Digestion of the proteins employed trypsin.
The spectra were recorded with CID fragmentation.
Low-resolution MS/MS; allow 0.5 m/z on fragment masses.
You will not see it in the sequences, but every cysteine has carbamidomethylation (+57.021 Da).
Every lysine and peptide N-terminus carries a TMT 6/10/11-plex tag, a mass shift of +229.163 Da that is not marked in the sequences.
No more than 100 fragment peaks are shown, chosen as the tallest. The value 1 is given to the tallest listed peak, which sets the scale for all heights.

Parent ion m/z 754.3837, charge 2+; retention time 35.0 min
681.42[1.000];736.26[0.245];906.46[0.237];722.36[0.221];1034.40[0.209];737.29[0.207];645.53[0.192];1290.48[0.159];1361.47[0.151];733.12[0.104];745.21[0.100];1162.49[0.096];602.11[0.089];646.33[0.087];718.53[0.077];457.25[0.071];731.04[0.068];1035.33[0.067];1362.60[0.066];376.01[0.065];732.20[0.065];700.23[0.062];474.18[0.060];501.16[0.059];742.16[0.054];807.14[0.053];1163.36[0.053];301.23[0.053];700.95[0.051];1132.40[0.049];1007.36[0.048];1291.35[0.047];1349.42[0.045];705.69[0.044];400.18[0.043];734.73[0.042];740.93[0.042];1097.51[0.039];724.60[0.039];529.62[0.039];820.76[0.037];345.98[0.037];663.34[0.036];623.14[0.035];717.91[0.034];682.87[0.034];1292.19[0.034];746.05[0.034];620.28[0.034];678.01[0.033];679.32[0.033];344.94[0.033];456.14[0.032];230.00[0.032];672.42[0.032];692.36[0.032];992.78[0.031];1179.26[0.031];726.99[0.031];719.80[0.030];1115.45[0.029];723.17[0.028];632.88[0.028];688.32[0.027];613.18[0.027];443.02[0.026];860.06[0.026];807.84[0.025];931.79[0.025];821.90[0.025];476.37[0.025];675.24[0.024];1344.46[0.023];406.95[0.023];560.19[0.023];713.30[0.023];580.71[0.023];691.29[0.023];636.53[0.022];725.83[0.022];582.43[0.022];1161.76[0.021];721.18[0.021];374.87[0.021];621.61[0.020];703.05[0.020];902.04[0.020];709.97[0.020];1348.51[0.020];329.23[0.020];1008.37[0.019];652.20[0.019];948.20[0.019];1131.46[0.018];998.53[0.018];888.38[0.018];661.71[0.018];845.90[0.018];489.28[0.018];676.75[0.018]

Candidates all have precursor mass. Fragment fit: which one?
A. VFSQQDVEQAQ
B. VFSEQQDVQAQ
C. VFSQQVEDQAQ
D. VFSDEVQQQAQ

It is D, VFSDEVQQQAQ.

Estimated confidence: 99%
Peak labels:
a1 301.23
y3 345.98
y4-H2O 456.14
y4 474.18
b2 476.37
y5 602.11
precursor-H2O^2 745.21
b6-H2O 888.38
b6 906.46
b7 1034.40
b7 isotope 1035.33
b8 1162.49
b8 isotope 1163.36
b9 1290.48
b9 isotope 1291.35
b10-NH3 1344.46
b10 1361.47
b10 isotope 1362.60